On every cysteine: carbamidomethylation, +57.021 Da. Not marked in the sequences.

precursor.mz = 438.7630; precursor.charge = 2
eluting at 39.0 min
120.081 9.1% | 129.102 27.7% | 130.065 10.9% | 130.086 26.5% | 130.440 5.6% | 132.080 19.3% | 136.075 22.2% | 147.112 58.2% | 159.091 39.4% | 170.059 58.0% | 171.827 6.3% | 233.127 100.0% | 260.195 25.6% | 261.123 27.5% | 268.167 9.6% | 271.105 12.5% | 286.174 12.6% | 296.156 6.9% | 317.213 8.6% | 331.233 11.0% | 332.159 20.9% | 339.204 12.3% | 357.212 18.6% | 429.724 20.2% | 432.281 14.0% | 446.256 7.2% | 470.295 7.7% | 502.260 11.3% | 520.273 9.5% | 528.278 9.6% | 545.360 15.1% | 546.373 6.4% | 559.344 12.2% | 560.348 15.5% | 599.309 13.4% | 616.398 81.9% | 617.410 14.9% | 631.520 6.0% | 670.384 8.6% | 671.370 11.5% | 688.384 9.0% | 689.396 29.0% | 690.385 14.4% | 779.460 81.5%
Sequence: PYALTAIK
Match confidence: very high, 99%
Modified residues: none | Calculated monoisotopic mass: 875.5117 Da | Precursor mass error: -0.2 ppm | Matched intensity: 60% | Bonds covered: 7 of 7 | Source protein: Small ribosomal subunit protein uS13 (rps-18, O18240) | Observed mass: 875.511 Da | Stretches of unproven order: none
Fragment matches: 129.10 is y1-H2O, 130.09 is y1-NH3, 136.08 is imm(Y), 147.11 is y1, 233.13 is a2, 260.20 is y2, 261.12 is b2, 286.17 is internal ALT, 331.23 is y3, 332.16 is b3, 357.21 is internal ALTA, 432.28 is y4, 528.28 is b5-H2O, 545.36 is y5, 599.31 is b6-H2O, 616.40 is y6, 779.46 is y7

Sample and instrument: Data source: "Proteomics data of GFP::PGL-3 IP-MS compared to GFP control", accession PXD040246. Sampled organism(s): Caenorhabditis elegans. The proteins had been digested by trypsin. The peptide ions were fragmented by HCD; the mass spectrometer was Orbitrap Exploris 480.